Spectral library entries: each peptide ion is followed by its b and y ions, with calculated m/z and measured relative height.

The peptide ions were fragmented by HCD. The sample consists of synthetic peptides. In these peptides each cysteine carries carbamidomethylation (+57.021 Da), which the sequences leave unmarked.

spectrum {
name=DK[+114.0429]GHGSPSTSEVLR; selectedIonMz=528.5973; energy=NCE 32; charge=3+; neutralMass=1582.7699
No.,mass/charge,norm. int.,label
1,175.119,15.0,y1
2,276.630,3.0,b4^2
3,288.203,12.0,y2
4,302.177,4.0,y5^2
5,305.141,2.0,b5^2
6,348.657,12.0,b6^2
7,352.701,3.0,y6^2
8,358.172,3.0,b2
9,387.271,37.0,y3
10,397.183,10.0,b7^2
11,440.699,10.0,b8^2
12,444.743,25.0,y8^2
13,491.223,2.0,b9^2
14,516.314,45.0,y4
15,534.739,1.0,b10^2
16,552.253,7.0,b4
17,599.260,1.0,b11^2
18,603.346,100.0,y5
19,609.274,8.0,b5
20,613.810,6.0,y12^2
21,696.306,39.0,b6
22,704.394,65.0,y6
23,734.879,1.0,y13^2
24,791.426,40.0,y7
25,793.359,2.0,b7
26,880.391,8.0,b8
27,888.479,29.0,y8
28,975.511,3.0,y9
29,981.438,2.0,b9
30,1032.532,8.0,y10
}

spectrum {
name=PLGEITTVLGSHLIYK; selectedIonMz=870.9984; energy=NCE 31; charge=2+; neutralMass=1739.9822
No.,mass/charge,norm. int.,label
1,147.113,9.0,y1
2,211.144,38.0,b2
3,268.166,23.0,b3
4,310.176,39.0,y2
5,397.208,100.0,b4
6,423.260,14.0,y3
7,510.292,39.0,b5
8,536.344,10.0,y4
9,603.330,24.0,b12^2
10,611.340,16.0,b6
11,616.356,2.0,y11^2
12,659.872,29.0,b13^2
13,673.403,14.0,y5
14,712.388,9.0,b7
15,716.414,9.0,b14^2
16,760.435,12.0,y6
17,765.930,12.0,y14^2
18,797.946,5.0,b15^2
19,811.456,8.0,b8
20,817.457,58.0,y7
21,822.472,9.0,y15^2
22,924.540,6.0,b9
23,930.541,70.0,y8
24,1029.609,29.0,y9
25,1130.657,40.0,y10
26,1205.652,6.0,b12
27,1231.704,80.0,y11
28,1318.737,10.0,b13
29,1344.789,28.0,y12
30,1431.821,11.0,b14
31,1473.831,6.0,y13
32,1530.853,20.0,y14
33,1643.937,2.0,y15
}

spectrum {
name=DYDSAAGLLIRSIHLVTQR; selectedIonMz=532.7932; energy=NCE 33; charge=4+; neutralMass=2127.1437
No.,mass/charge,norm. int.,label
1,175.119,6.6,y1
2,279.098,19.7,b2
3,377.222,13.1,y6^2
4,394.124,8.2,b3
5,404.225,9.8,y3
6,483.640,1.6,y12^3
7,502.647,9.8,y13^3
8,503.294,24.6,y4
9,526.326,26.2,y14^3
10,550.005,16.4,y15^3
11,555.331,4.9,y9^2
12,579.016,16.4,y16^3
13,611.873,16.4,y10^2
14,616.378,22.9,y5
15,617.358,27.9,y17^3
16,668.415,39.4,y11^2
17,724.957,18.0,y12^2
18,753.467,100.0,y13^2
19,788.986,82.0,y14^2
20,824.504,31.2,y15^2
21,868.021,3.3,y16^2
22,953.553,3.3,y8
}

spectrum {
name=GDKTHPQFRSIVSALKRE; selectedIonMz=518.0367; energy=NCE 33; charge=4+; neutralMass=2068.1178
No.,mass/charge,norm. int.,label
1,148.060,100.0,y1
2,173.056,23.8,b2
3,270.132,4.8,b5^2
4,273.174,11.9,y4^2
5,301.151,4.8,b3
6,304.162,7.1,y2
7,308.692,7.1,y5^2
8,352.208,16.7,y6^2
9,385.528,7.1,b10^3
10,401.743,4.8,y7^2
11,402.198,7.1,b4
12,423.223,4.8,b11^3
13,432.257,38.1,y3
14,456.246,9.5,b12^3
15,485.256,9.5,b13^3
16,510.963,83.3,y13^3
17,539.257,19.0,b5
18,545.341,28.6,y4
19,556.650,50.0,y14^3
20,577.789,9.5,b10^2
21,590.332,28.6,y15^3
22,616.378,19.0,y5
23,633.030,35.7,y16^3
24,634.331,21.4,b11^2
25,653.385,16.7,y11^2
26,683.865,9.5,b12^2
27,703.410,42.8,y6
28,717.415,19.0,y12^2
29,727.381,14.3,b13^2
30,762.900,7.1,b14^2
31,765.941,95.2,y13^2
32,802.478,7.1,y7
}

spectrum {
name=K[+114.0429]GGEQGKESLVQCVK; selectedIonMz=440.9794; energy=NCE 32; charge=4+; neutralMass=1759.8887
No.,mass/charge,norm. int.,label
1,147.113,44.0,y1
2,246.181,17.0,y2
3,300.167,15.0,b2
4,317.173,6.0,y5^2
5,357.188,11.0,b3
6,400.206,5.0,b7^2
7,406.212,52.0,y3
8,464.728,15.0,b8^2
9,486.231,19.0,b4
10,508.244,46.0,b9^2
11,534.270,100.0,y4
12,564.786,23.0,b10^2
13,574.311,8.0,y10^2
14,614.289,22.0,b5
15,633.339,41.0,y5
16,671.311,21.0,b6
17,746.423,5.0,y6
18,799.406,10.0,b7
19,833.455,5.0,y7
20,928.448,6.0,b8
21,962.498,6.0,y8
22,1015.480,4.0,b9
}

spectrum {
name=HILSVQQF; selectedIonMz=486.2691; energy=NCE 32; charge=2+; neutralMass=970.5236
No.,mass/charge,norm. int.,label
1,166.086,100.0,y1
2,251.150,91.0,b2
3,294.145,14.0,y2
4,364.234,49.0,b3
5,451.266,82.0,b4
6,550.335,52.0,b5
7,678.393,54.0,b6
8,806.452,11.0,b7
}

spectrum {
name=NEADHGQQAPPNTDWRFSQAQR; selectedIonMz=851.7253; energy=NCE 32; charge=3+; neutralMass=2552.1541
No.,mass/charge,norm. int.,label
1,175.119,14.0,y1
2,244.093,11.0,b2
3,315.130,6.0,b3
4,430.157,5.0,b4
5,440.681,3.0,b8^2
6,539.781,100.0,y8^2
7,567.216,14.0,b5
8,589.305,3.0,y5
9,624.237,8.0,b6
10,736.374,10.0,y6
11,752.296,9.0,b7
12,753.366,10.0,y12^2
13,801.892,87.0,y13^2
14,837.411,34.0,y14^2
15,880.354,14.0,b8
16,901.440,20.0,y15^2
17,951.391,20.0,b9
18,965.469,18.0,y16^2
19,993.980,76.0,y17^2
20,1062.510,14.0,y18^2
21,1078.554,15.0,y8
22,1120.023,7.0,y19^2
23,1155.542,4.0,y20^2
24,1475.615,7.0,b14
}

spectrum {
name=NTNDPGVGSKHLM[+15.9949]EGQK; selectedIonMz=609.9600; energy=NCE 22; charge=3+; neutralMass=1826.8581
No.,mass/charge,norm. int.,label
1,216.098,35.3,b2
2,445.168,23.5,b4
3,692.356,100.0,y13^2
4,749.870,23.5,y14^2
5,806.891,94.1,y15^2
}

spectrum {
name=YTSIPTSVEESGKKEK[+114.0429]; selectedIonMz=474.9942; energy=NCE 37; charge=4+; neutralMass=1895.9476
No.,mass/charge,norm. int.,label
1,216.134,6.0,y4^3
2,261.156,78.0,y1
3,265.118,67.0,b2
4,352.150,20.0,b3
5,352.208,11.0,y5^2
6,390.198,18.0,y2
7,395.725,40.0,y6^2
8,460.246,18.0,y7^2
9,465.234,17.0,b4
10,478.247,21.0,y12^3
11,518.293,91.0,y3
12,524.767,77.0,y8^2
13,574.301,42.0,y9^2
14,617.817,55.0,y10^2
15,646.388,32.0,y4
16,668.341,17.0,y11^2
17,703.410,59.0,y5
18,716.868,9.0,y12^2
19,790.442,100.0,y6
20,919.484,52.0,y7
21,1048.527,61.0,y8
}

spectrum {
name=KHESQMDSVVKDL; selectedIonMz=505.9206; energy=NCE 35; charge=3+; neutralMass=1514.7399
No.,mass/charge,norm. int.,label
1,132.102,15.0,y1
2,237.650,1.7,y4^2
3,241.622,5.0,b4^2
4,247.129,16.7,y2
5,266.161,20.0,b2
6,287.184,5.0,y5^2
7,305.651,8.3,b5^2
8,371.171,8.3,b6^2
9,375.224,100.0,y3
10,395.204,15.0,b3
11,428.685,28.3,b7^2
12,472.201,8.3,b8^2
13,474.292,73.3,y4
14,482.236,6.7,b4
15,521.735,1.7,b9^2
16,573.361,15.0,y5
17,610.294,33.3,b5
18,660.393,23.3,y6
19,692.830,3.3,b12^2
20,741.335,8.3,b6
21,775.420,18.3,y7
22,856.362,6.7,b7
23,906.460,5.0,y8
24,943.394,8.3,b8
25,1042.462,5.0,b9
}

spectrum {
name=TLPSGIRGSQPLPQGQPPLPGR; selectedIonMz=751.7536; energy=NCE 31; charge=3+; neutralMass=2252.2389
No.,mass/charge,norm. int.,label
1,175.119,2.1,y1
2,215.139,18.6,b2
3,270.169,2.1,y5^2
4,318.695,21.7,y6^2
5,329.193,14.4,y3
6,442.277,1.0,y4
7,475.264,1.0,y9^2
8,499.275,1.0,b10^2
9,523.791,38.1,y10^2
10,539.330,9.3,y5
11,547.801,5.2,b11^2
12,604.343,2.1,b12^2
13,628.859,2.1,y12^2
14,636.383,63.9,y6
15,764.441,4.1,y7
16,809.439,1.0,b16^2
17,821.463,19.6,y8
18,869.484,1.0,b9
19,899.508,1.0,y17^2
20,928.018,2.1,y18^2
21,949.521,6.2,y9
22,971.534,4.1,y19^2
23,997.543,17.5,b10
24,1011.560,7.2,b20^2
25,1020.061,91.7,y20^2
26,1046.574,100.0,y10
27,1159.658,1.0,y11
28,1207.679,21.7,b12
29,1256.711,2.1,y12
30,1617.871,2.1,b16
}